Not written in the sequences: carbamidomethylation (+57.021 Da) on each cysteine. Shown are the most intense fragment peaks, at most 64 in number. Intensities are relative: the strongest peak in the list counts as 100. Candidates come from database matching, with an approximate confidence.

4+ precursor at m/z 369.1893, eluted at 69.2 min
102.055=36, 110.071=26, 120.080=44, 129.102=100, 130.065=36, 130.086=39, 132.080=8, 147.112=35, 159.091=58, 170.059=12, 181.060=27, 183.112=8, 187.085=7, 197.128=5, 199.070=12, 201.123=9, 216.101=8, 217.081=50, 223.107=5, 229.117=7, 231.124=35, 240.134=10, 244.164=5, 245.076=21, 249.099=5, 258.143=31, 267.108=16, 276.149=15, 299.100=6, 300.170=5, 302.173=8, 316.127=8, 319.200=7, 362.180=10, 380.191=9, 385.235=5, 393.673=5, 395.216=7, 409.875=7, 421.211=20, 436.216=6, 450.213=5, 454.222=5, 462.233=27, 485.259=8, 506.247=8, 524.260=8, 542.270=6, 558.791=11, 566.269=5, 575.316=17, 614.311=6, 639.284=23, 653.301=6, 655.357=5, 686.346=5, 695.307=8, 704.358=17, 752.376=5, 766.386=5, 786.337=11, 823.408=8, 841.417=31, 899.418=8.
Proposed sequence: LDEFKHELWEK, probability 0.99
Modifications: none
Theoretical neutral mass: 1472.7300 Da
Precursor error: -1.3 ppm
Bond coverage: 9 of 10
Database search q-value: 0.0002
Observed mass: 1472.728 Da
Order not shown by the fragments: W9-E10
Fragment matches: 129.102 (y1-H2O); 159.091 (W immonium); 217.081 (internal DE-CO); 120.080 (F immonium); 130.086 (y1-NH3); 102.055 (E immonium); 147.112 (y1); 841.417 (y6); 258.143 (y2-H2O); 462.233 (y3); 110.071 (H immonium); 245.076 (internal DE); 421.211 (y6^2); 575.316 (y4); 704.358 (y5); 267.108 (internal HE); 558.791 (y8^2); 362.180 (internal HEL-H2O); 380.191 (internal HEL); 201.123 (a2); 899.418 (b7); 316.127 (internal WE); 823.408 (y6-H2O); 485.259 (y7^2); 229.117 (b2); 542.270 (internal EFKH); 614.311 (y9-H2O^2); 566.269 (internal HELW); 686.346 (y5-H2O); 223.107 (y3-NH3^2); 450.213 (b7^2); 454.222 (y10^3); 752.376 (b6-H2O); 249.099 (internal HE-H2O); 300.170 (internal LW)

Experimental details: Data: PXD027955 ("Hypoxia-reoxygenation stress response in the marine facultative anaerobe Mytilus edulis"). The sample under study is from Mytilus edulis. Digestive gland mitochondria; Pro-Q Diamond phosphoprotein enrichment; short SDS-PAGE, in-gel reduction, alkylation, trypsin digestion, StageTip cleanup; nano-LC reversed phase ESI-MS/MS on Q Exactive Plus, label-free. Sample conditions: material: digestive gland mitochondria; extract: phosphoprotein enrichment; treatment: hypoxia-reoxygenation (10 min anoxia, 15 min reoxygenation). Proteins were proteolysed with trypsin.